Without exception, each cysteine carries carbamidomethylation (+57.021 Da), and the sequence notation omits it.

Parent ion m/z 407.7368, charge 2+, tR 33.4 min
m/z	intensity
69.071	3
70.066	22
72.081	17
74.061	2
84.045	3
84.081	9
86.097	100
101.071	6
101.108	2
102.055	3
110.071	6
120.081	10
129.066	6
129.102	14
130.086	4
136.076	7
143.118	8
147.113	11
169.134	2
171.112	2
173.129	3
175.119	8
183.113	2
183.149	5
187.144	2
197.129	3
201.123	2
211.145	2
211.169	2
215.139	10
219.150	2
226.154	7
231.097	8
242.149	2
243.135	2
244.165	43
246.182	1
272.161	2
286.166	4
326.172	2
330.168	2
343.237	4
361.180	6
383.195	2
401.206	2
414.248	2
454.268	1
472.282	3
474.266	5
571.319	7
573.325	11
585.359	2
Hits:
* AGITEVPK [99%]
Modifications: none
Molecular formula: C36H63N9O12
Monoisotopic mass: 813.4596 Da
Explained intensity: 81%
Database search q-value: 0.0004
Observed mass: 813.459 Da
Fragment annotation:
69.071	3	unassigned
70.066	22	imm P
72.081	17	imm V
74.061	2	imm T
84.045	3	imm E-H2O
84.081	9	imm K-NH3
86.097	100	imm L/I
101.071	6	a2
101.108	2	imm K
102.055	3	imm E
110.071	6	unassigned
120.081	10	unassigned
129.066	6	b2
129.102	14	y1-H2O
130.086	4	y1-NH3
136.076	7	unassigned
143.118	8	internal-GI-CO
147.113	11	y1
169.134	2	internal-VP-CO
171.112	2	internal-GI
173.129	3	unassigned
175.119	8	unassigned
183.113	2	unassigned
183.149	5	unassigned
187.144	2	internal-IT-CO
197.129	3	internal-VP
201.123	2	unassigned
211.145	2	unassigned
211.169	2	unassigned
215.139	10	internal-IT
219.150	2	unassigned
226.154	7	y2-H2O
231.097	8	internal-TE
242.149	2	b3
243.135	2	unassigned
244.165	43	y2
246.182	1	unassigned
272.161	2	internal-GIT
286.166	4	unassigned
326.172	2	internal-EVP
330.168	2	internal-TEV
343.237	4	y3
361.180	6	unassigned
383.195	2	unassigned
401.206	2	internal-GITE
414.248	2	unassigned
454.268	1	y4-H2O
472.282	3	y4
474.266	5	unassigned
571.319	7	b6
573.325	11	y5
585.359	2	unassigned

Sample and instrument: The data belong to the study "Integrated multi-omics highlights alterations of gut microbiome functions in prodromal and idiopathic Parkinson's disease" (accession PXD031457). Multi-omics study (metagenomics, metatranscriptomics, metabolomics and metaproteomics) of fecal microbiomes from people with Parkinson's disease, people with idiopathic REM sleep behaviour disorder (a prodrome of Parkinson's disease) and healthy controls. These runs are label-free metaproteomics of stool samples, aimed at functional differences of the gut microbiome between the groups. Fecal proteins reduced (DTT), alkylated (iodoacetamide), SP3 bead clean-up, trypsin digestion, two peptide elution fractions; nanoLC on Acclaim PepMap C18 coupled via TriVersa NanoMate to Q Exactive HF, full MS 350-1550 m/z at 120,000 resolution, label-free. Conditions of this sample: organism: human gut metagenome; material: feces. Digestion protease: trypsin. Source instrument: Q Exactive HF.